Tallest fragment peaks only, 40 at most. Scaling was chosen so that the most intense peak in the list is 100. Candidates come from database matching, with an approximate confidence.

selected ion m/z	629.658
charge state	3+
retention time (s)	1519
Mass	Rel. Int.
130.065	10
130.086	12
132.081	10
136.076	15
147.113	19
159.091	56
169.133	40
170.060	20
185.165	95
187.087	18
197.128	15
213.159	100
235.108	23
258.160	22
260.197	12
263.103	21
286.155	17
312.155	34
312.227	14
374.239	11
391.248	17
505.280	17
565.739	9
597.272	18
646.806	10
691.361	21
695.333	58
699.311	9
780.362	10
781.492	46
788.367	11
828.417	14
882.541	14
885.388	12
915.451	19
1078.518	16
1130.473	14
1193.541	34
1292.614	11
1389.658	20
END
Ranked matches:
- VLVWPVDYSHWMNIK [99%]
Mods: none
Formula: C91H131N21O21S
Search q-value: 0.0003
Protein: UDP-glucuronosyltransferase (Ugt2b36, Q3UEP4)
Location: 26-40
Neutral mass: 1885.952 Da
Fragment ions:
m/z 130.086: y1-NH3
m/z 136.076: imm. Y
m/z 147.113: y1
m/z 159.091: imm. W
m/z 169.133: internal PV-CO
m/z 185.165: a2
m/z 197.128: internal PV
m/z 213.159: b2
m/z 258.160: internal VW-CO
m/z 260.197: y2
m/z 286.155: internal VW
m/z 312.155: internal PVD
m/z 312.227: b3
m/z 374.239: y3
m/z 505.280: y4
m/z 597.272: y9²⁺
m/z 646.806: y10²⁺
m/z 691.361: y5
m/z 695.333: y11²⁺
m/z 699.311: internal PVDYSH
m/z 788.367: y12²⁺
m/z 828.417: y6
m/z 915.451: y7
m/z 1078.518: y8
m/z 1193.541: y9
m/z 1292.614: y10
m/z 1389.658: y11

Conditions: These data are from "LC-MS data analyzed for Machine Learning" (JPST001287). Sampled organism(s): Mus musculus. Sample details: strain: C57BL/6; material: liver; health: healthy adult male; extract: tryptic and Lys-C peptides. Protease used: trypsin. Instrument of acquisition: Q Exactive.